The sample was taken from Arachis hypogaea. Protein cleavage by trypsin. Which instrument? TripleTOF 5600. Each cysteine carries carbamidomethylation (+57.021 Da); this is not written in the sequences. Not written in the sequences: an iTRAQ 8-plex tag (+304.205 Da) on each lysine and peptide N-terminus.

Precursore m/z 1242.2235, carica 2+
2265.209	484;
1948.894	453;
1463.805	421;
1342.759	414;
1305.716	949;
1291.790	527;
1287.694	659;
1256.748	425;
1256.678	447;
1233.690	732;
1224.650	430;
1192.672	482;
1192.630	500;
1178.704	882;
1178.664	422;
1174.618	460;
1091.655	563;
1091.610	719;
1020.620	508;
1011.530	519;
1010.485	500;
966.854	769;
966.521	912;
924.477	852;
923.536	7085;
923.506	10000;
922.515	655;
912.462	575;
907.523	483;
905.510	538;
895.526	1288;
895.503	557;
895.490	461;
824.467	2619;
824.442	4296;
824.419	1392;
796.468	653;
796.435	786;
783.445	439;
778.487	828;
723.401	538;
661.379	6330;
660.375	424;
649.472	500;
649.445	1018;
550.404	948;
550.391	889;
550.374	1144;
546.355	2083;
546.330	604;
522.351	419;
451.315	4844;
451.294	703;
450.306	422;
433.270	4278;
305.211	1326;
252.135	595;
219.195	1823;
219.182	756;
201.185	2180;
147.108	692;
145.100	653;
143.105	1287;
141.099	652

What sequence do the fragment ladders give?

At charge 2+, a precursor m/z of 1242.2235 gives a neutral mass of 2482.432 Da.

Reading from the C-terminal end, the y series starts at water plus a proton (19.018):
y1 451.315: +432.297 = K(+304.21)
y2 550.391: +99.076 = V
y3 649.445: +99.054 = V
y4 778.487: +129.042 = E
y5 907.523: +129.036 = E
y6 1020.620: +113.097 = L/I
y7 1091.655: +71.035 = A
y8 1178.704: +87.049 = S
y9 1291.790: +113.086 = L/I
MH+ exceeds the last y ion by 1191.65, corresponding to a stretch that the mass alone does not identify

The b ladder begins at 1.007 (a proton) and is read from the N-terminus:
b1 433.270: +432.263 = Q with the terminal +304.21
b2 546.355: +113.085 = L/I
b3 661.379: +115.024 = D
b4 824.442: +163.063 = Y
b5 923.506: +99.064 = V
b7 1091.610: +168.104 = a gap that could be A + P
b8 1192.672: +101.062 = T
b? 1463.805: +271.133 = a gap that could be D + R

The steps fix QLDYV<168.104>TLSALEEVVK, where a mass stands for residues that they leave open. L stands for leucine or isoleucine, which have the same mass.

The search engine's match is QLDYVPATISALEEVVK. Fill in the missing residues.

The gap of 168.104 is PA, calculated 168.090.
The peptide's calculated mass is 2482.414 Da.

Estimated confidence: 0.99
Annotation:
305.211	whole tag
433.270	b1
451.315	y1
546.355	b2
550.391	y2
649.445	y3
661.379	b3
778.487	y4
824.442	b4
905.510	b5-H2O
907.523	y5
923.506	b5
1020.620	y6
1091.610	b7
1091.655	y7
1174.618	b8-H2O
1178.704	y8
1192.672	b8
1233.690	p-NH3++
1291.790	y9
1305.716	b9
1463.805	b11